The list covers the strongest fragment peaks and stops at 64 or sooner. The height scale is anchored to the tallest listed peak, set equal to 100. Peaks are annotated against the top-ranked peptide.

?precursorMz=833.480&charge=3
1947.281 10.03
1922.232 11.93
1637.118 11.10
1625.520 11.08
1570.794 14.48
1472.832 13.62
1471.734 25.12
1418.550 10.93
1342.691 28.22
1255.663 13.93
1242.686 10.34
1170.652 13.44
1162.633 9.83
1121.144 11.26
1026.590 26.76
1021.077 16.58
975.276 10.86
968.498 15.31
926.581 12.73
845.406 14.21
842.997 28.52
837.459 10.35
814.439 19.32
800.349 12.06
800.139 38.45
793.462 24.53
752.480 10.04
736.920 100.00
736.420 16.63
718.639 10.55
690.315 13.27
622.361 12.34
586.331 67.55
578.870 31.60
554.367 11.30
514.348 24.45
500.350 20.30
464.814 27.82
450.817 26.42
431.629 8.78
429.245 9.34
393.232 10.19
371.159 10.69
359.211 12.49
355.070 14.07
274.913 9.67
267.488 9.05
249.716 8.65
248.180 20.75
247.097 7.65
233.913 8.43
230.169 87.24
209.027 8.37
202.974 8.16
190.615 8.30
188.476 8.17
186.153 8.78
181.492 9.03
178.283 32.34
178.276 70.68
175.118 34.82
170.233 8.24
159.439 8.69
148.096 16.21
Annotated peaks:
736.92	b10++
230.17	whole tag
586.33	y6
175.12	y1
578.87	b6++
843.00	b12++
1342.69	y13
464.81	b4++
1026.59	y9
1471.73	y14
793.46	b11++
514.35	b5++
814.44	y7
1021.08	y17++
1570.79	y15
1255.66	y12
1472.83	b10
359.21	b1
Likeliest peptide: [TMT6plex]-EVK[TMT6plex]LVESGGDLVK[Succinyl]PGGSLR
ID confidence: 0.45
Lower-ranked matches: [TMT6plex]-EVK[TMT6plex]LVESGGDLVK[Succinyl]PGGSIR (prob. 0.45)
These differ only by I and L, which have the same mass.
Precursor neutral mass: 2497.418 Da

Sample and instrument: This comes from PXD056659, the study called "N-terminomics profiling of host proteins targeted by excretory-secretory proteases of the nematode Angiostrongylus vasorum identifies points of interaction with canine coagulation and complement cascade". The study covers Canis lupus familiaris and Angiostrongylus vasorum. The study asks which canine blood proteins are cleaved by excretory/secretory proteins (ESP, containing proteases) of the nematode Angiostrongylus vasorum. Plasma and serum from 5 healthy dogs were incubated with ESP or PBS. N-terminal peptides were enriched by TAILS with TMT10plex labelling, so each run holds all 10 samples of one material, injected in technical triplicate. ProteoMiner enrichment, reduction/alkylation, TMT10plex N-terminal labelling, pooling, trypsin digestion, HPG-ALD polymer negative selection (TAILS), C18 cleanup; nanoLC C18 Orbitrap Fusion Lumos DDA, HCD, positive mode. Conditions of this sample: material: serum; health: healthy; tmt channels: Angiostrongylus vasorum ESP-treated and PBS control, 5 dogs each; extract: post-polymer N-terminal peptides (TAILS). Protease: trypsin. How were the spectra acquired? On Orbitrap Fusion Lumos, using HCD.